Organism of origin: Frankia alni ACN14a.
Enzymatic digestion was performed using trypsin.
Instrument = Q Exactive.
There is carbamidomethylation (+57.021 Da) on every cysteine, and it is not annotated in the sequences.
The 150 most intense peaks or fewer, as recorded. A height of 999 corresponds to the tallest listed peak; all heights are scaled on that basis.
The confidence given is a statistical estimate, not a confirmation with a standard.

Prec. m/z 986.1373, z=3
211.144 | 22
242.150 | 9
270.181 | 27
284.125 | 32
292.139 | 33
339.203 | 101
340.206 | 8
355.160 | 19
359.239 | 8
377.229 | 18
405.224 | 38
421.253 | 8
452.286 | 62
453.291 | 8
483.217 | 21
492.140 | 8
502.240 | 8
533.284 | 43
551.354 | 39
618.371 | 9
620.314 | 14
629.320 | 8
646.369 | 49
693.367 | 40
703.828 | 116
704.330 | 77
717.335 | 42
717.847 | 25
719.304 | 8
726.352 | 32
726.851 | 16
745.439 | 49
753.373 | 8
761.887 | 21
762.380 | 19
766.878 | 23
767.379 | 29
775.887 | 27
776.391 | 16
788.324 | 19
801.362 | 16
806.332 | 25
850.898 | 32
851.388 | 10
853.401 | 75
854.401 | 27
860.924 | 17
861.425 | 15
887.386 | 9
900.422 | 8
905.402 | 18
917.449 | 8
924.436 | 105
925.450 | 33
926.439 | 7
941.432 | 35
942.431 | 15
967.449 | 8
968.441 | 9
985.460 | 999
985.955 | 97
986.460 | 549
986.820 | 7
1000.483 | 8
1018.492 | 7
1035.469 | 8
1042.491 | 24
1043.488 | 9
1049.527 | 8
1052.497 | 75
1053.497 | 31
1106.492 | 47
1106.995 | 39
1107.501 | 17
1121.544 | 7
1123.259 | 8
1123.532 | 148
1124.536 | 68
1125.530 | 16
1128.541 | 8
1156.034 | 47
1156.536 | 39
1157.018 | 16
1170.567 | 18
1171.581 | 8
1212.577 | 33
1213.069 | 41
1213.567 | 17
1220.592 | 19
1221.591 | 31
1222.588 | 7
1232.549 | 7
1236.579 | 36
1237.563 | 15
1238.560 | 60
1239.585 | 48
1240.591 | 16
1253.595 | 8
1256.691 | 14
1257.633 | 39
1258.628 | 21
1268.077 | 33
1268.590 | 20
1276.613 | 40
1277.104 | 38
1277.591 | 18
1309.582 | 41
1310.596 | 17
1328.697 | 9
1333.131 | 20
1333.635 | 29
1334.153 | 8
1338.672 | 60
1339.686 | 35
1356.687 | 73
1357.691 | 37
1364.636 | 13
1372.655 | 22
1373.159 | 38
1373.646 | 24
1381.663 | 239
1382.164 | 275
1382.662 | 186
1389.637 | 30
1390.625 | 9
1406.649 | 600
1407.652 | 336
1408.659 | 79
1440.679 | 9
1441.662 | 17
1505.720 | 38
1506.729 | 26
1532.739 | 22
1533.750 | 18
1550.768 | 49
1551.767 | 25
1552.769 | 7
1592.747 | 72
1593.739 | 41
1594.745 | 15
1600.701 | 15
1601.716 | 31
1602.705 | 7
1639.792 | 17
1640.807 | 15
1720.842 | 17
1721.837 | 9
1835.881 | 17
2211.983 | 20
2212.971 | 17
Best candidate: GHPIQIVSCEDKSVPADAQACGNTFVR
Conf.: confident, 99%
Next best: none close
Elemental formula: C124H198N38O42S2
Precursor error: -2.2 ppm
Bonds covered: 19 of 26
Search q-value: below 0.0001
Source protein: Amino acid ABC transporter (FRAAL3532, Q0RJY5)
Location: 107-133
Species: Frankia alni
Measured neutral mass: 2955.390 Da
Peak annotations:
211.144	int PI
242.150	int IQ
284.125	int PAD
292.139	b3
339.203	int PIQ
340.206	int PIQ iso1
355.160	int PADA
377.229	a4
405.224	b4
421.253	y3
452.286	int PIQI
453.291	int PIQI iso1
483.217	int PADAQ
492.140	int SCED
533.284	b5
551.354	int PIQIV
618.371	a6
646.369	b6
693.367	y6
703.828	y13^2
704.330	y13^2 iso1
717.335	b13-18^2
717.847	b13-17^2
726.352	b13^2
726.851	b13^2 iso1
745.439	b7
753.373	y14^2
766.878	b14-18^2
767.379	b14-17^2
775.887	b14^2
776.391	b14^2 iso1
853.401	y7
854.401	y7 iso1
860.924	y16^2
861.425	y16^2 iso1
917.449	b17^2
924.436	y8
1035.469	y9-17
1052.497	y9
1053.497	y9 iso1
1106.492	y20^2
1106.995	y20^2 iso1
1107.501	y20^2 iso2
1121.544	b10
1123.532	y10
1124.536	y10 iso1
1156.034	y21^2
1156.536	y21^2 iso1
1212.577	y22^2
1213.069	y22^2 iso1
1213.567	y22^2 iso2
1236.579	b11
1238.560	y11
1268.077	y23-17^2
1276.613	y23^2
1277.104	y23^2 iso1
1309.582	y12
1310.596	y12 iso1
1333.131	y24^2
1333.635	y24^2 iso1
1372.655	y25-18^2
1373.159	y25-18^2 iso1
1381.663	y25^2
1382.164	y25^2 iso1
1382.662	y25^2 iso2
1389.637	y13-17
1406.649	y13
1407.652	y13 iso1
1408.659	y13 iso2
1441.662	y26-17^2
1505.720	y14
1506.729	y14 iso1
1532.739	b14-18
1533.750	b14-18 iso1
1550.768	b14
1551.767	b14 iso1
1552.769	b14 iso2
1592.747	y15
1593.739	y15 iso1
1594.745	y15 iso2
1720.842	y16
1721.837	y16 iso1
1835.881	y17
2211.983	y20
2212.971	y20 iso1